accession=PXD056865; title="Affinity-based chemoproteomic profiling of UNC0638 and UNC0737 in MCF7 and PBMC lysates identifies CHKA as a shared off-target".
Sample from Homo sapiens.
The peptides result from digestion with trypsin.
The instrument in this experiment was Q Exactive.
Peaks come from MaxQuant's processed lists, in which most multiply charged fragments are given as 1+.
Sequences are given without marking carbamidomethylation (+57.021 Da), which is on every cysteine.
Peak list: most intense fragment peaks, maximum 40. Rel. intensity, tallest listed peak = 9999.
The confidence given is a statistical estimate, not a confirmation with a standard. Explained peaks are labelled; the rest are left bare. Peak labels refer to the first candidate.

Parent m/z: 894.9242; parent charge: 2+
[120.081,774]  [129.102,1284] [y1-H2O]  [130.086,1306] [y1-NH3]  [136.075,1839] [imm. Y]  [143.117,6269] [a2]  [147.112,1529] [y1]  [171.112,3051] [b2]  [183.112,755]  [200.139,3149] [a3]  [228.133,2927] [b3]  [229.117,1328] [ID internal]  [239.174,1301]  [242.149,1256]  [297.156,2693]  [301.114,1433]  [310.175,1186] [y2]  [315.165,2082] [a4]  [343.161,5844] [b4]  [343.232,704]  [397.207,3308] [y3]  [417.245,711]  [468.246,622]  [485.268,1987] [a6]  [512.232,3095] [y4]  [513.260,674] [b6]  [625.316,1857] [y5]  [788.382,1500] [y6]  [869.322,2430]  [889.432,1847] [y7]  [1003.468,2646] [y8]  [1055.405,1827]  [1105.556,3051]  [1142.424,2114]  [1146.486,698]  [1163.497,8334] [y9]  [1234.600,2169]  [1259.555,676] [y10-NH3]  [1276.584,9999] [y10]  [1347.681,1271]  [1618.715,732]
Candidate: AVGDGILCNTYIDSYK (almost certain)
Mass error: -3.4 ppm
Share of listed intensity explained: 73%
Protein: Programmed cell death protein 4 (PDCD4, Q53EL6)
Residues: 268-283
Protein's organism: Homo sapiens
Observed mass: 1787.834 Da